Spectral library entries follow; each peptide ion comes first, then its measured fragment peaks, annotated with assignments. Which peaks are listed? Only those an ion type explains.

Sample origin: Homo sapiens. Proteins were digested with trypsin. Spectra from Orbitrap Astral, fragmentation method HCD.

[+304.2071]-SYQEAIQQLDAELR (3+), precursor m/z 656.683
    136.075|28 = imm. Y
    173.092|8 = int(EA-CO)
    175.119|37 = y1
    185.128|7 = int(AI)
    187.070|9 = int(DA)
    201.087|9 = int(EA)
    240.098|17 = int(QE-H2O)
    242.151|8 = int(IQ)
    258.109|12 = int(QE)
    288.202|68 = y2
    392.246|41 = b1
    417.245|7 = y3
    442.227|15 = int(QEAI)
    477.753|6 = y8-H2O^2+
    488.282|83 = y4
    537.299|10 = b2-H2O
    555.308|66 = b2
    603.307|37 = y5
    683.367|81 = b3
    716.393|42 = y6
    784.412|17 = a4
    795.379|6 = b4-NH3
    812.411|95 = b4
    826.437|15 = y7-H2O
    827.424|20 = y7-NH3
    844.450|58 = y7
    855.456|12 = a5
    865.438|7 = b5-H2O
    883.446|100 = b5
    954.496|17 = y8-H2O
    972.508|78 = y8
    996.529|22 = b6
    1085.599|14 = y9
    1156.625|10 = y10
ID confidence: high, 99%

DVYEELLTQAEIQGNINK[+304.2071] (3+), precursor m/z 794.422
    136.075|55 = imm. Y
    172.072|7 = int(GN)
    187.107|30 = a2
    215.102|16 = b2
    215.140|6 = int(LT)
    230.112|10 = int(TQ)
    242.149|8 = int(IQ)
    259.092|8 = int(EE)
    265.117|7 = int(YE-CO)
    293.113|21 = int(YE)
    300.130|6 = int(QGN)
    301.150|7 = int(TQA)
    329.144|10 = int(QAE)
    372.177|10 = int(EEL)
    378.166|11 = b3
    413.215|6 = int(IQGN)
    422.155|24 = int(YEE)
    430.191|6 = int(TQAE)
    451.319|36 = y1
    507.208|9 = b4
    535.240|11 = int(YEEL)
    548.333|10 = y2-NH3
    565.362|100 = y2
    608.255|8 = a5
    636.247|21 = b5
    678.449|16 = y3
    749.333|10 = b6
    792.493|15 = y4
    832.483|7 = y5-NH3
    849.508|35 = y5
    862.416|5 = b7
    960.543|11 = y6-NH3
    977.566|12 = y6
    1090.647|5 = y7
ID confidence: high, 99%

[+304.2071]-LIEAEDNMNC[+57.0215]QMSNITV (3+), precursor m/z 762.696
    118.086|27 = y1
    219.133|79 = y2
    315.168|14 = int(SNI)
    418.297|82 = b1
    531.382|88 = b2
    660.426|100 = b3
    731.461|41 = b4
    860.509|25 = b5
    1089.567|55 = b7
ID confidence: high, 99%

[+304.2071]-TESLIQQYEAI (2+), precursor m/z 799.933
    136.075|39 = imm. Y
    203.139|5 = y2
    242.149|12 = int(IQ)
    257.124|21 = int(QQ)
    264.133|6 = int(QY-CO)
    265.118|9 = int(YE-CO)
    292.128|5 = int(QY)
    293.111|19 = int(YE)
    305.213|8 = tag ion
    403.160|7 = int(QYE-H2O)
    406.264|4 = b1
    421.175|7 = int(QYE)
    535.305|11 = b2
    604.324|8 = b3-H2O
    622.336|28 = b3
    707.428|9 = a4
    717.414|10 = b4-H2O
    735.420|100 = b4
    848.505|62 = b5
    976.565|20 = b6
    1104.620|9 = b7
    1267.692|6 = b8
ID confidence: high, 99%

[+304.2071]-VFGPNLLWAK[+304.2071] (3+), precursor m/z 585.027
    159.092|39 = imm. W
    404.281|40 = b1
    451.321|67 = y1
    522.361|15 = y2
    551.352|10 = b2
    608.370|38 = b3
    708.434|10 = y3
    791.476|17 = a5
    819.472|41 = b5
    932.550|100 = b6
    1045.636|15 = b7
ID confidence: high, 99%